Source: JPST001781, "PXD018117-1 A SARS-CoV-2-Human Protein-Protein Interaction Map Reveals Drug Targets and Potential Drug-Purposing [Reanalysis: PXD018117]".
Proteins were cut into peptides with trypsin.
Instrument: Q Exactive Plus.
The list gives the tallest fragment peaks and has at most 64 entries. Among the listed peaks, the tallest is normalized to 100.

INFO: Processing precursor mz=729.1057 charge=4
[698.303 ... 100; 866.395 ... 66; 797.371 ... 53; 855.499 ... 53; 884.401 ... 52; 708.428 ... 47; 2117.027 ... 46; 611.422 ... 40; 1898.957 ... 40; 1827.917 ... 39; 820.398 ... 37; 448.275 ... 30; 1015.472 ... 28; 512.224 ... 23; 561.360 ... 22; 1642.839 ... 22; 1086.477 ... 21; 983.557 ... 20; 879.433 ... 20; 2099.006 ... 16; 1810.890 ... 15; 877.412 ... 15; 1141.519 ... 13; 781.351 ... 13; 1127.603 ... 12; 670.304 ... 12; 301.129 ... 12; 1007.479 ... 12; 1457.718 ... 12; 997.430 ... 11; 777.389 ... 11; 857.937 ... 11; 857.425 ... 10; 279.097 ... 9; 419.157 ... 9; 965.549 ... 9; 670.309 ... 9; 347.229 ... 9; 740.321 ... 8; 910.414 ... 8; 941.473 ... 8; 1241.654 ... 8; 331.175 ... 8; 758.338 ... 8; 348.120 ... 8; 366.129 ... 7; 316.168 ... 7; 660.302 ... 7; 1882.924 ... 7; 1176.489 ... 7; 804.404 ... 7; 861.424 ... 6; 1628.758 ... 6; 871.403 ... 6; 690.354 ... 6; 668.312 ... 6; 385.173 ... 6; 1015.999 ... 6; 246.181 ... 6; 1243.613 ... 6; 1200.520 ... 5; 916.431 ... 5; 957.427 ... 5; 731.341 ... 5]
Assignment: HYGPGWVSMANAGKDTNGSQFFITTVK (0.99)
Formula: C131H193N35O39S | Mass error: +0.7 ppm | Explained intensity: 70% | Backbone bonds with an ion: 20 of 26 | Residues whose order the peaks leave open: H1-Y2, G3-P4, G13-K14, D15-T16, G18-S19, V26-K27
Ion assignments: 246.18 (y2), 301.13 (b2), 347.23 (y3), 448.28 (y4), 512.22 (b5), 561.36 (y5), 670.31 (a6), 698.30 (b6), 708.43 (y6), 797.37 (b7), 820.40 (y23^3), 855.50 (y7), 866.40 (b8-18), 884.40 (b8), 941.47 (y18-17^2), 965.55 (y8-18), 983.56 (y8), 997.43 (b9-18), 1086.48 (b10), 1127.60 (y10), 1200.52 (b11), 1241.65 (y11), 1457.72 (y13), 1642.84 (y15), 1810.89 (y17-17), 1827.92 (y17), 1898.96 (y18), 2099.01 (y20-18), 2117.03 (y20)